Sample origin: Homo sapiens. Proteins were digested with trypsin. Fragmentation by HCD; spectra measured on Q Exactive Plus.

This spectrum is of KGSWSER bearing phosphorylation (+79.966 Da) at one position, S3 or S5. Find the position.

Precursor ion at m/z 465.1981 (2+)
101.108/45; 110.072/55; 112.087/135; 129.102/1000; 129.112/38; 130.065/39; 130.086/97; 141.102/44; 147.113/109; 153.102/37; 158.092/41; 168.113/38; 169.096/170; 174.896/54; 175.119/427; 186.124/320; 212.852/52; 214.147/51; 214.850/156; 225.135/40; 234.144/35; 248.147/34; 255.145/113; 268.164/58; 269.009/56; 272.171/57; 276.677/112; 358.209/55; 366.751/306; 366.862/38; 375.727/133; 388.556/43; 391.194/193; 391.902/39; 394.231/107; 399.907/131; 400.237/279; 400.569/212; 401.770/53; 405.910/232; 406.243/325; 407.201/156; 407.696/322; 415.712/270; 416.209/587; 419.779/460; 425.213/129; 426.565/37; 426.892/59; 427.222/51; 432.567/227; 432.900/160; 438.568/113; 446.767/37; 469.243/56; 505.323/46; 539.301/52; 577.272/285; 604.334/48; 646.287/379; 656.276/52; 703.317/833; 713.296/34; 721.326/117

It is on S3, making the peptide KGS(ph)WSER. Putting the modification on S3 matches y3 at 391.194 and y4 at 577.272; putting it on S5 does not.

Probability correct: 99%
Fragment matches: a1 = 101.108; immonium R-NH3 = 112.087; immonium R = 129.112; y1-NH3 = 158.092; b2-H2O = 168.113; b2-NH3 = 169.096; y1 = 175.119; b2 = 186.124; b3-H3PO4 = 255.145; y3 = 391.194; parent-H3PO4++ = 416.209; y4 = 577.272; y5-H3PO4 = 646.287; y6-H3PO4 = 703.317